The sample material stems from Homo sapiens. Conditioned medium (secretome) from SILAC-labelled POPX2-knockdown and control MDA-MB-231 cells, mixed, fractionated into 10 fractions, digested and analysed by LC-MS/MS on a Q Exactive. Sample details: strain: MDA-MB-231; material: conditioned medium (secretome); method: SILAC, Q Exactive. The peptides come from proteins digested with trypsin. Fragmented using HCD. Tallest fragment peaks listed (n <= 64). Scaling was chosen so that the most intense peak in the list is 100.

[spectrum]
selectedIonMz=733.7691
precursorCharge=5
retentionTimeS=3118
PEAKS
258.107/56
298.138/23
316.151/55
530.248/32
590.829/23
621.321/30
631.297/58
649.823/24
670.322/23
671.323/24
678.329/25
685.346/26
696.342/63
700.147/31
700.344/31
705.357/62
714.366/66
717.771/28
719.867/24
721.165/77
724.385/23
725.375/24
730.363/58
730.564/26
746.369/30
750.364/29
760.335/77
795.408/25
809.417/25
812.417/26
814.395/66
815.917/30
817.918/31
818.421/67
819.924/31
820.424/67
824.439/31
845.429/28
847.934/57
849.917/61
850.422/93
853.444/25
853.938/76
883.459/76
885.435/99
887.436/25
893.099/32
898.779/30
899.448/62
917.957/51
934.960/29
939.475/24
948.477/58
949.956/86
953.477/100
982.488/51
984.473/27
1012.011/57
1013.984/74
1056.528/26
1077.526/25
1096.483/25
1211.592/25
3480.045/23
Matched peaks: 530.248 -> y4, 631.297 -> y5, 316.151 -> y5²⁺, 760.335 -> y6, 814.395 -> y13²⁺, 849.917 -> y14²⁺, 885.435 -> y15²⁺, 949.956 -> y16²⁺, 1013.984 -> y17²⁺, 824.439 -> b7, 953.477 -> b8, 590.829 -> b10²⁺, 819.924 -> b14²⁺, 948.477 -> b16²⁺, 696.342 -> y6-CH4SO, 795.408 -> y7-CH4SO, 817.918 -> y14-CH4SO²⁺, 917.957 -> y16-CH4SO²⁺, 939.475 -> b16-H2O²⁺, 730.363 -> p-NH3⁵⁺, 730.564 -> p-NH3⁵⁺ isotope, 850.422 -> y14²⁺ isotope
Proposed peptide: AVIQHFQEKVESLEQEAANERQQLVETHM(ox)AR
ID confidence: fairly confident, 90%
Other contenders: nothing close
PTMs: oxidation on M29 | Formula: C155H250N48O53S | Calculated monoisotopic mass: 3663.8064 Da | Precursor mass error: +0.8 ppm | Explained intensity: 44% | Cleavages seen: 11 of 30 | Species: Homo sapiens | Neutral mass: 3663.809 Da | Stretches of unproven order: A1-Q7, K9-V10, E11-E14, N19-V25, H28-R31